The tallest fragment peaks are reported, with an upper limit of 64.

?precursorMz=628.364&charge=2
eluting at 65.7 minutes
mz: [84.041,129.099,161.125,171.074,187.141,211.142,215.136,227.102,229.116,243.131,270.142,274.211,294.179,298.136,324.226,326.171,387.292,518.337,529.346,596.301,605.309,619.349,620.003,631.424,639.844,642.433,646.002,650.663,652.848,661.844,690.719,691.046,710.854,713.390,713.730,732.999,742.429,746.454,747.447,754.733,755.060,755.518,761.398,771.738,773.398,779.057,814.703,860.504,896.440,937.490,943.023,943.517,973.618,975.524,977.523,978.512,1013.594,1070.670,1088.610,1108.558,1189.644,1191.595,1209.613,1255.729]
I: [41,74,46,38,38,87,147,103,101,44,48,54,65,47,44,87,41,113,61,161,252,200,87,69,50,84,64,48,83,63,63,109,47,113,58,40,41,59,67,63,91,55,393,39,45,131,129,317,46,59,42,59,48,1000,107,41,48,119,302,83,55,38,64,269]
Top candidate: ELEEIIIQLR
Certainty: 0.90
Intensity explained: 13%
Bond coverage: 4 of 9
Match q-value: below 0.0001
Order not shown by the fragments: E1-L2, I7-R10
Annotation: 215.136 (a2), 243.131 (b2), 529.346 (y4), 596.301 (b5-H2O), 642.433 (y5), 755.518 (y6), 1013.594 (y8), 1255.729 (prec)

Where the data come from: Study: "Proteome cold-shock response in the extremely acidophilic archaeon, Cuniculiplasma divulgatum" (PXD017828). Organism of origin: Cuniculiplasma divulgatum. Experimental condition: strain: S5 (JCM 30642T); material: cells; medium: modified DSMZ medium 88. The protein sample was treated with trypsin for digestion.